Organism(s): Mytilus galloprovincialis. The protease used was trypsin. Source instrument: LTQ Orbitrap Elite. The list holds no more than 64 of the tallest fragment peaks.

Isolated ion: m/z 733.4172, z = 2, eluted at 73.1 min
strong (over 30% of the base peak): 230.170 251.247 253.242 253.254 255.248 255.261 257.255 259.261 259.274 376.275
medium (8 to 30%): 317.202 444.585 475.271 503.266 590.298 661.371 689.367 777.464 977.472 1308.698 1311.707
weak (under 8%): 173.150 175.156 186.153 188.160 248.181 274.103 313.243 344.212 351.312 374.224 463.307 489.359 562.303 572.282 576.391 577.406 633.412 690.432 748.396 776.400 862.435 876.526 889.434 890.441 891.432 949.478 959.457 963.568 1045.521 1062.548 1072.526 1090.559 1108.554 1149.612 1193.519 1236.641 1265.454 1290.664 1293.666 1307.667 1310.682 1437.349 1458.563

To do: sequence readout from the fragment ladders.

The neutral mass of the precursor (m/z 733.4172, 2+) is 1464.820 Da.

Reading the y ions from the C-terminus, with water plus a proton (19.018) as the start:
y1 376.275: +357.257 = K(+229.16)
y2 489.359: +113.084 = L/I
y3 576.391: +87.032 = S
y4 690.432: +114.041 = N
y5 777.464: +87.032 = S
y7 963.568: +186.104 = possibly S + V (order not shown)
The whole peptide (MH+) lies 502.26 above the last y ion, matching possibly C(+57.02) + L/I, or S + W, after taking off the terminal +229.16 (order not shown)

b series read N-terminus first; origin at a proton (1.007):
b1 317.202: +316.195 = S with the terminal +229.16
b2 374.224: +57.022 = G
b3 503.266: +129.042 = E
b4 590.298: +87.032 = S
b5 689.367: +99.069 = V
b6 776.400: +87.033 = S
b7 890.441: +114.041 = N
b8 977.472: +87.031 = S
b9 1090.559: +113.087 = L/I
The last b ion falls 357.26 short of MH+ minus water, which corresponds to K(+229.16)

The sequence assigned to this spectrum is (+229.16)-SGESVSNSLK(+229.16), and its computed mass is 1464.819 Da. The masses do not tell L from I, so that choice is not read from the ladders.

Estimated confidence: very high
Peak annotations: 376.28 is y1+ | 489.36 is y2+ | 576.39 is y3+ | 690.43 is y4+ | 777.46 is y5+ | 963.57 is y7+ | 317.20 is b1+ | 374.22 is b2+ | 503.27 is b3+ | 590.30 is b4+ | 689.37 is b5+ | 776.40 is b6+ | 890.44 is b7+ | 977.47 is b8+ | 1090.56 is b9+ | 572.28 is b4-H2O+ | 959.46 is b8-H2O+ | 475.27 is a3+ | 562.30 is a4+ | 661.37 is a5+ | 949.48 is a8+ | 230.17 is tag ion